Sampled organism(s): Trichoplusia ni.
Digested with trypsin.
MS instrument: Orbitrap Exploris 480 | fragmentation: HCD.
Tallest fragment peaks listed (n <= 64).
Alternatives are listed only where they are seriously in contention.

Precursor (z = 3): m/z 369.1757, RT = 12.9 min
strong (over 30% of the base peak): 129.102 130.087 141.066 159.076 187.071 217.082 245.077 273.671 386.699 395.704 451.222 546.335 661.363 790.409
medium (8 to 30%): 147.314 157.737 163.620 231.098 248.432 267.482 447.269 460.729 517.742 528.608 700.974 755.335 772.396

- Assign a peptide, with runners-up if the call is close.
  ADEEDVRSGK, 99%

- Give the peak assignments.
  m/z 447.27: y4
m/z 546.34: y5
m/z 273.67: y5 2+
m/z 661.36: y6
m/z 790.41: y7
m/z 395.70: y7 2+
m/z 517.74: y9 2+
m/z 187.07: b2
m/z 129.10: y1-H2O
m/z 130.09: y1-NH3
m/z 772.40: y7-H2O
m/z 386.70: y7-H2O 2+
m/z 451.22: y8-H2O 2+
m/z 159.08: a2
m/z 217.08: int(DE-CO)
m/z 245.08: int(DE)

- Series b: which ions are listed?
  b2.

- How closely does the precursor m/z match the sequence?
  Calculated m/z: 369.1755; error: +0.5 ppm.

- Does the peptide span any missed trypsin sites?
  1 altogether: after R7.

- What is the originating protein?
  Nucleobindin-2 isoform X1 (LOC113493950, A0A7E5VHL9), residues 68 to 77.